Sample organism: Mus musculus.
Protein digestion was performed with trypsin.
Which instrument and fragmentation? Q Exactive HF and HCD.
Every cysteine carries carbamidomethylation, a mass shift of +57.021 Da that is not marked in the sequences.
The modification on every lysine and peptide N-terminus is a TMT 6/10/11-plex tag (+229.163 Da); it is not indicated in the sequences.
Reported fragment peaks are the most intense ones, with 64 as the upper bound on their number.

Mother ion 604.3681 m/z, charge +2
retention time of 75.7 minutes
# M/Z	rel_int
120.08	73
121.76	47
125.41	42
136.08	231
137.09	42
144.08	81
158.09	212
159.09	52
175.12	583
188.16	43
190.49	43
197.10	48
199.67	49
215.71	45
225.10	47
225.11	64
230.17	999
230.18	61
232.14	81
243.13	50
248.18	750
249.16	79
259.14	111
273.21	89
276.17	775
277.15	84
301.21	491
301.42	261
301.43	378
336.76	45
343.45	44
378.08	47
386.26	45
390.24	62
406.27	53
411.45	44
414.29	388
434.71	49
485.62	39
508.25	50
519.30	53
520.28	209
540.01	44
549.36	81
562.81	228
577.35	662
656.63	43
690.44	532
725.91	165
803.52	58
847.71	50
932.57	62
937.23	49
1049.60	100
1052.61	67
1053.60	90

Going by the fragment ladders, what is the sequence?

The precursor m/z of 604.3681 at charge 2+ translates to a neutral mass of 1206.722 Da.

In the b series, reading runs from the N-terminus and begins at a proton (1.007):
b1 301.21: +300.20 = A with the terminal +229.16
b2 414.29: +113.08 = L/I
b3 577.35: +163.06 = Y
b4 690.44: +113.09 = L/I
b5 803.52: +113.08 = L/I
b6 932.57: +129.05 = E
Remaining mass between the last b ion and MH+ - H2O: 257.15 = a gap consistent with R + T

These steps get as far as ALYLLE[257.15], leaving the gaps open. Read L as L or I.

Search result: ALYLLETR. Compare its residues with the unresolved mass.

The gap of 257.15 is TR, calculated 257.149.
The whole peptide comes to 1206.718 Da, against 1206.722 measured.

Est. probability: 0.99
Fragment matches:
mz,ion
136.08,imm Y
158.09,y1-17
175.12,y1
230.17,cleaved tag
243.13,int LE
249.16,int LY-28
259.14,y2-17
273.21,a1
276.17,y2
277.15,int LY
301.21,b1
390.24,int LYL
414.29,b2
549.36,a3
577.35,b3
690.44,b4
803.52,b5
932.57,b6